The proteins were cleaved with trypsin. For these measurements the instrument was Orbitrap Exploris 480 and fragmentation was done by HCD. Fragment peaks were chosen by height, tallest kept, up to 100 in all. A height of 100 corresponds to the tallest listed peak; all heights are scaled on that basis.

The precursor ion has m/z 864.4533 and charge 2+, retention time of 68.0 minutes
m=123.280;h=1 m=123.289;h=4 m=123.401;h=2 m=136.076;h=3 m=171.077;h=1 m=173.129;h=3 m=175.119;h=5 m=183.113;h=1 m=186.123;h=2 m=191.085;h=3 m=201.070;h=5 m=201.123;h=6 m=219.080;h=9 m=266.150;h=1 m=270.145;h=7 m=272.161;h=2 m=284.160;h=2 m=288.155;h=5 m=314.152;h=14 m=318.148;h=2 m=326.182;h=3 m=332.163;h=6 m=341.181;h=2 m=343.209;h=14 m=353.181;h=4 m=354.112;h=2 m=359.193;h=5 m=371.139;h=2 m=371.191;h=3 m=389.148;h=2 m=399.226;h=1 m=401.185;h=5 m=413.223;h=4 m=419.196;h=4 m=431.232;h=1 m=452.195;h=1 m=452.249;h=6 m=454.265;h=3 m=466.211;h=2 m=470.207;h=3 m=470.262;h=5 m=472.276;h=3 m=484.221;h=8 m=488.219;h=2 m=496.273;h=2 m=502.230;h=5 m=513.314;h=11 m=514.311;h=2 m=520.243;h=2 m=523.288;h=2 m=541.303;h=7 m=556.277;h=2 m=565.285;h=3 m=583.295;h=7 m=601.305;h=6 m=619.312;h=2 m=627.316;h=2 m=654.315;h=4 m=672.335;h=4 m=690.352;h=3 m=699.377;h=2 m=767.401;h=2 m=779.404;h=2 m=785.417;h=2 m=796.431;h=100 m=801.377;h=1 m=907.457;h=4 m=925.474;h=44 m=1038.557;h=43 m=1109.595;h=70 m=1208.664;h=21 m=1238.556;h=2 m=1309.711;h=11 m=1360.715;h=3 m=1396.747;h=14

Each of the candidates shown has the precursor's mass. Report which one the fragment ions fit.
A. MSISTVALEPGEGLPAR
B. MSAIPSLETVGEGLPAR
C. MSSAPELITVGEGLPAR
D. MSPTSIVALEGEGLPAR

Candidate A. For the b and y ions, the match counts are 17 for A, 5 for B, 5 for C and 5 for D.

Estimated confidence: 99%
Fragment ions: int(SI-CO) (173.129), y1 (175.119), int(SI-H2O) (183.113), a2 (191.085), b2-H2O (201.070), int(SI) (201.123), b2 (219.080), int(SIS-H2O) (270.145), int(TVA) (272.161), int(SIS) (288.155), b3-H2O (314.152), y3-NH3 (326.182), b3 (332.163), y3 (343.209), int(STVA) (359.193), b4-H2O (401.185), b4 (419.196), b5-H2O (502.230), y5 (513.314), b5 (520.243), b6-H2O (601.305), b6 (619.312), b7-H2O (672.335), b7 (690.352), y7 (699.377), y8-NH3 (779.404), b8-H2O (785.417), y8 (796.431), y9-H2O (907.457), y9 (925.474), y10 (1038.557), y11 (1109.595), y12 (1208.664), y13 (1309.711), y14 (1396.747)